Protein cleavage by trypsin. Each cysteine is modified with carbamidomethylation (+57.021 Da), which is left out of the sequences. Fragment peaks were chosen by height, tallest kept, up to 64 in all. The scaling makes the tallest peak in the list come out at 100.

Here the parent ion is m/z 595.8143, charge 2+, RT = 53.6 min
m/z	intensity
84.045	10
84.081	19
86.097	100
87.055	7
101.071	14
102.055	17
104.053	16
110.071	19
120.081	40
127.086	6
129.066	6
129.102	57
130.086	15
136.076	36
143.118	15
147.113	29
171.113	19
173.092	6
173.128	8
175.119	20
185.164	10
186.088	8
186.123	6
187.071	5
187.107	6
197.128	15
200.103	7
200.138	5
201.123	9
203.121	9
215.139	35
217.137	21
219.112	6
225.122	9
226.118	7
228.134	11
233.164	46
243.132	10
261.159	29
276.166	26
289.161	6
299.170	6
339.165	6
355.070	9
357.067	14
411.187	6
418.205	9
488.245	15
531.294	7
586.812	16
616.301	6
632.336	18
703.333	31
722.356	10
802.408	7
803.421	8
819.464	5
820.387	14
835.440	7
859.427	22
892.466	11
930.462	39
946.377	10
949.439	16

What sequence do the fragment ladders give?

For precursor m/z 595.8143 and charge 2+: neutral mass 1189.614 Da.

In the y series, reading runs from the C-terminus and begins at water plus a proton (19.018):
y1 175.119: +156.101 = R
y2 276.166: +101.047 = T
y4 488.245: +212.079 = a gap that could be D + P
y5 616.301: +128.056 = Q
y6 703.333: +87.032 = S
y7 802.408: +99.075 = V
y8 859.427: +57.019 = G
y9 930.462: +71.035 = A
Delta mass, final y ion to intact peptide (MH+): 260.16 = a gap that could be F + L/I

Together the steps give [260.16 Da]AGVSQ[212.079 Da]TR, with each open stretch written as its mass.

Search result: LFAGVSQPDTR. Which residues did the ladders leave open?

LF accounts for the 260.16 gap (calc. 260.152).
PD accounts for the 212.079 gap (calc. 212.080).
Whole peptide: calculated 1189.609 Da, measured 1189.614.

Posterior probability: 0.99
Interpreted peaks: 86.097 = immonium L/I, 233.164 = a2, 120.081 = immonium F, 930.462 = y9, 703.333 = y6, 261.159 = b2, 276.166 = y2, 859.427 = y8, 175.119 = y1, 586.812 = prec-H2O^2, 488.245 = y4, 101.071 = immonium Q, 228.134 = internal AGV, 84.045 = immonium Q-NH3, 802.408 = y7, 616.301 = y5